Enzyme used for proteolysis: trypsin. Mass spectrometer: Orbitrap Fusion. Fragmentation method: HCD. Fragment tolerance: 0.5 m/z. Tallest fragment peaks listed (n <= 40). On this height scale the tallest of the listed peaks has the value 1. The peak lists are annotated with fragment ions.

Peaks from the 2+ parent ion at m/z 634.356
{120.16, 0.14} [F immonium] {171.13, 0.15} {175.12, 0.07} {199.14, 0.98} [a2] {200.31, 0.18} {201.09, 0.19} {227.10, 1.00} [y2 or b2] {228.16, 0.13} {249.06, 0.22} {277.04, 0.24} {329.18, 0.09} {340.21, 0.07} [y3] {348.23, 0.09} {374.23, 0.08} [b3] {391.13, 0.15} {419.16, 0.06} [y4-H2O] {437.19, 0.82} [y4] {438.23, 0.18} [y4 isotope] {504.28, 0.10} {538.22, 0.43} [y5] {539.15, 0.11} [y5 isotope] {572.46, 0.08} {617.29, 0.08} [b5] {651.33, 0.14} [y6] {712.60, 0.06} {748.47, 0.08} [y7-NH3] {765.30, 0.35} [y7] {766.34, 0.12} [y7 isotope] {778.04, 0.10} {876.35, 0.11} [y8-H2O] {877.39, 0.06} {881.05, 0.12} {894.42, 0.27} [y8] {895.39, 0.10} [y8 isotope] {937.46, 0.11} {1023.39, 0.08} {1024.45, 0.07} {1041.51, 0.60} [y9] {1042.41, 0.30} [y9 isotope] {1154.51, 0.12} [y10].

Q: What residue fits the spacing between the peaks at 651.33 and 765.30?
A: The separation is 113.97, consistent with asparagine (N) at residue mass 114.04.

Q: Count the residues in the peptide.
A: Number of residues: 11.

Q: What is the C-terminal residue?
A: That is alanine (A).

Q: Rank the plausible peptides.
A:
* ILFENLTPLHA (confident, 99%)

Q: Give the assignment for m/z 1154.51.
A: m/z 1154.51 corresponds to y10, i.e. the last 10 residues (LFENLTPLHA), charge 1+.

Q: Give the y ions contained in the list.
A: y3, y4, y5, y6, y7, y8, y9 and y10.